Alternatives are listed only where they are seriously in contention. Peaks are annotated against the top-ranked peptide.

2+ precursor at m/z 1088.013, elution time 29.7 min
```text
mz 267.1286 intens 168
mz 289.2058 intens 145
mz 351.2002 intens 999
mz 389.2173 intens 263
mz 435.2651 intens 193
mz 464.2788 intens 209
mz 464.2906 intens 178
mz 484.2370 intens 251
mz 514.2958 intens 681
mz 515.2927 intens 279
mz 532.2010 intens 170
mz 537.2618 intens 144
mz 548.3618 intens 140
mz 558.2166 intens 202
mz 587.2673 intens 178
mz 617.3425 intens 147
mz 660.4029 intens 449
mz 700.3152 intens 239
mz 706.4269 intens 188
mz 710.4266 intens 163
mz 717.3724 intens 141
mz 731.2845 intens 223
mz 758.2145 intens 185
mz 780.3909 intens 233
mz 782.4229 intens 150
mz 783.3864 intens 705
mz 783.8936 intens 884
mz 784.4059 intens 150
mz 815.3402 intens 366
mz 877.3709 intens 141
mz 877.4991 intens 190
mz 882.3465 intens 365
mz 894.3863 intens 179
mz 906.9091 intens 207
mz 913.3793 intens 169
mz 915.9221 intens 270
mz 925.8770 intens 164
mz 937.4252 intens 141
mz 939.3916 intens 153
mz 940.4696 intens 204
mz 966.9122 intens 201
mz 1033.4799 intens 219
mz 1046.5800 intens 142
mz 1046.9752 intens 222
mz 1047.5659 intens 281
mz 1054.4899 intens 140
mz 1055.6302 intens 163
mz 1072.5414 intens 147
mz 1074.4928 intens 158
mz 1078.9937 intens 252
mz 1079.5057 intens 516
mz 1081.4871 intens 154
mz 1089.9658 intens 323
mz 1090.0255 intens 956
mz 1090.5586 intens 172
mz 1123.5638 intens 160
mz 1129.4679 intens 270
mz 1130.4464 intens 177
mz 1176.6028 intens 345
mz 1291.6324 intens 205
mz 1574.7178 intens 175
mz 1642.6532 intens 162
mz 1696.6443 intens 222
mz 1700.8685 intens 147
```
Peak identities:
435.2651 → y3 +FLR
548.3618 → y4 +I
706.4269 → y6 +SA
1046.5800 → y10
484.2370 → b5
700.3152 → b7 +SE
815.3402 → b8 +D
1129.4679 → b11 +ADQ
1078.9937 → precursor-H2O++
1079.5057 → precursor-NH3++
First choice: LPSDASEDADQPAGDSAIFLR
Assignment confidence: 90%
Formula: C92H143N25O36
Bonds covered: 7 of 20
Protein match: Coiled-coil domain-containing protein 22 (Ccdc22, Q9JIG7)
Probably co-isolated: IQFM[+15.9949]C[+57.0215]GEDPSNAM[+15.9949]PVIFGK, 2+, precursor 1086.99. Ions: y3 351.2002, b3 389.2173, y4 464.2906, b7 882.3465, y11 1176.6028, y12 1291.6324

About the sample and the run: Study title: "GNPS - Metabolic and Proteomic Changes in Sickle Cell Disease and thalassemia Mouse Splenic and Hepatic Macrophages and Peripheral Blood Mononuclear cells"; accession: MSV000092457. Taxonomy: Mus musculus. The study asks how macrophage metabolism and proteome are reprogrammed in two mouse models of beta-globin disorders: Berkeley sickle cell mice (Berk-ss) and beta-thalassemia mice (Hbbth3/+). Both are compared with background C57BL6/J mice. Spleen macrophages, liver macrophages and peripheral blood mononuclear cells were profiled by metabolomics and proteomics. Proteins were proteolysed with trypsin. Mass spectrometer: timsTOF Pro 2.